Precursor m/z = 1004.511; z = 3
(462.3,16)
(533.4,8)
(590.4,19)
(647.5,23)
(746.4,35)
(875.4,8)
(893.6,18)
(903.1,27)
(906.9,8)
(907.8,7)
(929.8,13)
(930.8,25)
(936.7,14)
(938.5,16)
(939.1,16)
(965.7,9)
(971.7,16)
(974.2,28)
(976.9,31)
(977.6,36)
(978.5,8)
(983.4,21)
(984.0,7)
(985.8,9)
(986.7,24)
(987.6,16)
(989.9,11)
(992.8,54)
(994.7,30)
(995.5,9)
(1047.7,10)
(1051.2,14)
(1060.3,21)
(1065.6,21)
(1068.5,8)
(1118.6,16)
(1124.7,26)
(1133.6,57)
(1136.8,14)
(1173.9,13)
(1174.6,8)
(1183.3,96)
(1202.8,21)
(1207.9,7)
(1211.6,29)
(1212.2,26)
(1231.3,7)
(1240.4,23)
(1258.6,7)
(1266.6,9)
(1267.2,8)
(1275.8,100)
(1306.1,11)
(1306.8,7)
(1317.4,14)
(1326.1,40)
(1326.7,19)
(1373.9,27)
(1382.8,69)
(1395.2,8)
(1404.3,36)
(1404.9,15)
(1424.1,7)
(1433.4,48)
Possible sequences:
1. GM(+15.99)PVTNFISEEKLNEVAAATM(+15.99)VGGATLTK	probable
Mods: oxidation on M2 and oxidation on M21
Formula: C129H215N33O45S2
Calculated mass: 3010.4991 Da
Explained intensity: 68%
Bond coverage: 18 of 28
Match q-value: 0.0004
From protein: Malate dehydrogenase (mdh, Q8A0W0)
Taxon: Bacteroides thetaiotaomicron
Order not fixed by the main ion series: P3-V4, T5-I8, S9-E15
Interpreted peaks: 462.3 -> y4, 533.4 -> y5, 590.4 -> y6, 647.5 -> y7, 746.4 -> y8, 875.4 -> y9-18, 893.6 -> y9, 903.1 -> b16^2+, 936.7 -> y27^3+, 938.5 -> b17^2+, 974.2 -> b18^2+, 985.8 -> y28^3+, 994.7 -> y10, 995.5 -> y10 isotope, 1047.7 -> y11-18, 1051.2 -> b20-18^2+, 1060.3 -> b20^2+, 1065.6 -> y11, 1068.5 -> y21^2+, 1118.6 -> y12-18, 1133.6 -> b21^2+, 1136.8 -> y12, 1183.3 -> b22^2+, 1202.8 -> b23-18^2+, 1211.6 -> b23^2+, 1231.3 -> b24-18^2+, 1240.4 -> b24^2+, 1275.8 -> b25^2+, 1306.1 -> y25^2+, 1306.8 -> y14, 1317.4 -> b26-18^2+, 1326.1 -> b26^2+, 1373.9 -> b27-18^2+, 1382.8 -> b27^2+, 1404.3 -> y27^2+, 1424.1 -> b28-18^2+, 1433.4 -> b28^2+

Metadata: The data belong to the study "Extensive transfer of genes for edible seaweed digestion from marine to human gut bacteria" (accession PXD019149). The sample is from Bacteroides thetaiotaomicron. The sample: strain: 3731. Proteins were proteolysed with trypsin. Spectra were acquired by CID fragmentation; the instrument was LTQ Orbitrap Classic. Fragment tolerance: 0.5 m/z.